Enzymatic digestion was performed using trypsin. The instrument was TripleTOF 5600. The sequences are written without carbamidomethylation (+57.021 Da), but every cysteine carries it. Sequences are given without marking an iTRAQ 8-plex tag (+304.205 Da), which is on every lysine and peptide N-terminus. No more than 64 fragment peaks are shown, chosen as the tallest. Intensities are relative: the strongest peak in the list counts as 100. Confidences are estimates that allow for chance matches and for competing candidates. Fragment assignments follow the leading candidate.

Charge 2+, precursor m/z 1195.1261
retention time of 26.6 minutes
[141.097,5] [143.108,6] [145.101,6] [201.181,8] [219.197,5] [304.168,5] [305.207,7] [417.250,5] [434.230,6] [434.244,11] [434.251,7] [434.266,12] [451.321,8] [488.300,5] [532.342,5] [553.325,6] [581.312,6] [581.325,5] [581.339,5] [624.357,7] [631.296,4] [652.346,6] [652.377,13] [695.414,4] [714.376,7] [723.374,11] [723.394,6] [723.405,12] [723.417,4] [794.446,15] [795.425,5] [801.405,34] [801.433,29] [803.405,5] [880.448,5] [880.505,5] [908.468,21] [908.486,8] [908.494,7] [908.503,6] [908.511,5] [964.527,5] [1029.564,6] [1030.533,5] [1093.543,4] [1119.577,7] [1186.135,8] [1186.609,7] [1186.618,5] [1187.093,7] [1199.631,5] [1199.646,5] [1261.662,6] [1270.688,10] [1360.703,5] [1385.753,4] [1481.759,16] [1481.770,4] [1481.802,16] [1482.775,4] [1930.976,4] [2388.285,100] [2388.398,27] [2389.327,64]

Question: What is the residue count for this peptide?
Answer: 20 residues long.

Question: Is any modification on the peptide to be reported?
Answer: Negative.

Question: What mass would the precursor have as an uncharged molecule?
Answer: 2388.238 Da; that is (m/z − 1.00728) times 2.

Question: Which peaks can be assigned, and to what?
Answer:
417.25 → y3+
714.38 → y6+
801.41 → y7+
1199.63 → y11+
1270.69 → y12+
1481.76 → y14+
434.25 → b1+
581.33 → b2+
723.39 → b4+
794.45 → b5+
908.49 → b6+
1119.58 → b8+
1261.66 → b10+
1360.70 → b11+
553.33 → a2+
624.36 → a3+
1186.14 → p-H2O++
1186.61 → p-NH3++

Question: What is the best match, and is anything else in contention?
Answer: EFAAANPNAAVLDSPEAIER
Probability: 99%